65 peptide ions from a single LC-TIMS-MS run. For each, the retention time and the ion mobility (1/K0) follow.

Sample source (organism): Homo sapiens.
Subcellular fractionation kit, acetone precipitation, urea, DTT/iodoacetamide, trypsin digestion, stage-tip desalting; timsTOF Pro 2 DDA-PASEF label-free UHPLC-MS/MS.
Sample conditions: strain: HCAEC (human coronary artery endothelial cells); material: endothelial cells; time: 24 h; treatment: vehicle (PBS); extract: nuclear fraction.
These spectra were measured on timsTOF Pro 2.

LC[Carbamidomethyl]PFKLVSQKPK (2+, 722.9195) RT 18.7 min; 1/K0 = 1.096
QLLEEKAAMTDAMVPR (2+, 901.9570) RT 28.8 min; 1/K0 = 1.171
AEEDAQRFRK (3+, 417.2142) RT 7.4 min; 1/K0 = 0.711
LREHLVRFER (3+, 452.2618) RT 10.7 min; 1/K0 = 0.790
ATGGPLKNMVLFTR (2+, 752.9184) RT 32.5 min; 1/K0 = 1.056
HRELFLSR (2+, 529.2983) RT 11.2 min; 1/K0 = 0.876
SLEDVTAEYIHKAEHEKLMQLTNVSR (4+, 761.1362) RT 40.6 min; 1/K0 = 0.966
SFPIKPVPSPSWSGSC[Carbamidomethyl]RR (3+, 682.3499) RT 24.9 min; 1/K0 = 0.963
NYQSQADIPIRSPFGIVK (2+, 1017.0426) RT 37.0 min; 1/K0 = 1.192
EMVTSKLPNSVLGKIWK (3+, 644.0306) RT 36.7 min; 1/K0 = 0.900
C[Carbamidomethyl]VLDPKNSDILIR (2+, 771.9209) RT 29.3 min; 1/K0 = 1.051
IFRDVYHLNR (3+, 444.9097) RT 16.5 min; 1/K0 = 0.771
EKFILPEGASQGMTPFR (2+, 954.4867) RT 35.9 min; 1/K0 = 1.138
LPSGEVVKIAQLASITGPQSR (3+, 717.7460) RT 40.8 min; 1/K0 = 1.005
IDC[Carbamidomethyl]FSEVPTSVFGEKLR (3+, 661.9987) RT 39.7 min; 1/K0 = 0.931
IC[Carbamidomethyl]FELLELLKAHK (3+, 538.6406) RT 44.1 min; 1/K0 = 0.802
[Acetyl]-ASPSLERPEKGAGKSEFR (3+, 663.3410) RT 13.1 min; 1/K0 = 0.942
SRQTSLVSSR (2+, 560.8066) RT 7.8 min; 1/K0 = 0.900
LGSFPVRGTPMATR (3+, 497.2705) RT 22.5 min; 1/K0 = 0.772
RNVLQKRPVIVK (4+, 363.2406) RT 9.1 min; 1/K0 = 0.745
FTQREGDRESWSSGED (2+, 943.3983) RT 11.3 min; 1/K0 = 1.102
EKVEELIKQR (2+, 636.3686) RT 12.2 min; 1/K0 = 0.957
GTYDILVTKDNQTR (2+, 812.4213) RT 19.5 min; 1/K0 = 1.089
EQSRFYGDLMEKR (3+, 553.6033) RT 17.1 min; 1/K0 = 0.840
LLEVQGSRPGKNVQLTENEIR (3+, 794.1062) RT 22.4 min; 1/K0 = 0.966
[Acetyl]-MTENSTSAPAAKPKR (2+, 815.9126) RT 9.3 min; 1/K0 = 1.086
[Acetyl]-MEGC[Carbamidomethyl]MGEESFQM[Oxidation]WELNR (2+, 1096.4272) RT 46.0 min; 1/K0 = 1.227
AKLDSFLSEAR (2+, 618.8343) RT 23.5 min; 1/K0 = 0.934
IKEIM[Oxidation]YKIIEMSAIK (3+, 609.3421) RT 9.6 min; 1/K0 = 0.897
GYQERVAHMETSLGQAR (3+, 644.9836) RT 17.8 min; 1/K0 = 0.876
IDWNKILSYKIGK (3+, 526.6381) RT 38.0 min; 1/K0 = 0.815
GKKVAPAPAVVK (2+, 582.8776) RT 8.1 min; 1/K0 = 0.925
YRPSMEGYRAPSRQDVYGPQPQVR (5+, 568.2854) RT 18.7 min; 1/K0 = 0.903
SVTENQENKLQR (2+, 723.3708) RT 8.2 min; 1/K0 = 1.007
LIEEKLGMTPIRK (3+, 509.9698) RT 19.8 min; 1/K0 = 0.818
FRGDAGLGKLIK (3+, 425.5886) RT 18.9 min; 1/K0 = 0.773
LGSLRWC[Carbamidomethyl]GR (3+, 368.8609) RT 16.2 min; 1/K0 = 0.687
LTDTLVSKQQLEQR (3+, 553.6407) RT 17.9 min; 1/K0 = 0.798
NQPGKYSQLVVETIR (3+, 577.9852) RT 25.3 min; 1/K0 = 0.852
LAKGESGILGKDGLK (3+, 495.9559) RT 14.1 min; 1/K0 = 0.842
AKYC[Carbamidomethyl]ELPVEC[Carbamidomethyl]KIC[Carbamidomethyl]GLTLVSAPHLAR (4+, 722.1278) RT 37.5 min; 1/K0 = 0.969
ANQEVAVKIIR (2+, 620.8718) RT 16.4 min; 1/K0 = 0.954
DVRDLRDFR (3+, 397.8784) RT 15.2 min; 1/K0 = 0.741
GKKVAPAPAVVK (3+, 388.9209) RT 8.1 min; 1/K0 = 0.798
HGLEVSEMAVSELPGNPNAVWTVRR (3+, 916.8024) RT 40.3 min; 1/K0 = 1.018
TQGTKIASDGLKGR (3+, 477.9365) RT 8.4 min; 1/K0 = 0.825
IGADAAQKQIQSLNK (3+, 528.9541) RT 18.1 min; 1/K0 = 0.781
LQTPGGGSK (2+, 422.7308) RT 8.1 min; 1/K0 = 0.756
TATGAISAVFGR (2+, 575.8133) RT 29.7 min; 1/K0 = 0.889
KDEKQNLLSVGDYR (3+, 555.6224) RT 18.2 min; 1/K0 = 0.835
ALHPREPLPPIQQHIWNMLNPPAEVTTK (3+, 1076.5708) RT 41.5 min; 1/K0 = 1.114
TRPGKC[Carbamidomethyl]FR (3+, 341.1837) RT 6.9 min; 1/K0 = 0.717
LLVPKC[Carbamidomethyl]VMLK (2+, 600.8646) RT 27.6 min; 1/K0 = 0.922
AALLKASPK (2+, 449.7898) RT 9.2 min; 1/K0 = 0.844
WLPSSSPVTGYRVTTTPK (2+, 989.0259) RT 28.1 min; 1/K0 = 1.261
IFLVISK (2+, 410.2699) RT 31.5 min; 1/K0 = 0.764
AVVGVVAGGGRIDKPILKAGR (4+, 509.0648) RT 21.3 min; 1/K0 = 0.843
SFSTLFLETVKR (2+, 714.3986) RT 36.7 min; 1/K0 = 1.043
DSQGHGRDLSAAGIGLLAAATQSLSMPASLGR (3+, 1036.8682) RT 50.8 min; 1/K0 = 1.267
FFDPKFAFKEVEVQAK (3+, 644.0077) RT 36.6 min; 1/K0 = 0.902
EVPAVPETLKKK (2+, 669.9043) RT 12.9 min; 1/K0 = 0.995
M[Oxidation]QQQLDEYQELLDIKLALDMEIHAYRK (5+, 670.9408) RT 48.4 min; 1/K0 = 0.881
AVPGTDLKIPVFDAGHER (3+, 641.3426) RT 33.8 min; 1/K0 = 0.909
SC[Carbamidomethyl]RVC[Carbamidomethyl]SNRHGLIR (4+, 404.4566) RT 7.7 min; 1/K0 = 0.724
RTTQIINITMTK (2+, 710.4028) RT 22.6 min; 1/K0 = 0.999